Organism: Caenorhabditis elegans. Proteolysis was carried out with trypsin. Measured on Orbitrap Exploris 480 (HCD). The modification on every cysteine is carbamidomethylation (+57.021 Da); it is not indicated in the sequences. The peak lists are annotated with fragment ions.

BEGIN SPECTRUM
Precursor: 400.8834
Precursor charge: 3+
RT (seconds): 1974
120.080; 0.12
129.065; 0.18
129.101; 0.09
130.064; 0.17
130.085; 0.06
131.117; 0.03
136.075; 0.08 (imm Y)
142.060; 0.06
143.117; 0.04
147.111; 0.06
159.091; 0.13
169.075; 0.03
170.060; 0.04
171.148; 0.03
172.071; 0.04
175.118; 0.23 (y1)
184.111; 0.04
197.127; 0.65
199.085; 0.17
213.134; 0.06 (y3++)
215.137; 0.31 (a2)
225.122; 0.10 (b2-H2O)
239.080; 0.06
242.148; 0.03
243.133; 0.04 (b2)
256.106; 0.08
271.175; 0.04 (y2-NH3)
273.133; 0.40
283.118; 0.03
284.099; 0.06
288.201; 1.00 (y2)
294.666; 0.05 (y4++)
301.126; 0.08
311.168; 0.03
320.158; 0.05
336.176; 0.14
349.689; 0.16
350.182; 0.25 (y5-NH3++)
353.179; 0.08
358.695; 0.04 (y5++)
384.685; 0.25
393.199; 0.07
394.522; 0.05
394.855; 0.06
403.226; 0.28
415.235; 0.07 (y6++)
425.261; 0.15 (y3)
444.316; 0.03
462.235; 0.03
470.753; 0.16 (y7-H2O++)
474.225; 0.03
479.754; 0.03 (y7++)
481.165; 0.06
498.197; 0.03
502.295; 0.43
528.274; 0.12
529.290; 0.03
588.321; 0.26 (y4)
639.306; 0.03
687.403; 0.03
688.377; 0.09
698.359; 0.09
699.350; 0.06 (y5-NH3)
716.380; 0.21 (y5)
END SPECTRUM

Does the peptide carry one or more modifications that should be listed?
No modification to report.

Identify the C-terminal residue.
R (arginine).

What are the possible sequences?
EIEIQYHLR (firm)

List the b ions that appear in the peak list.
b2.

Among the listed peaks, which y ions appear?
y1, y2, y3, y4, y5, y6 and y7.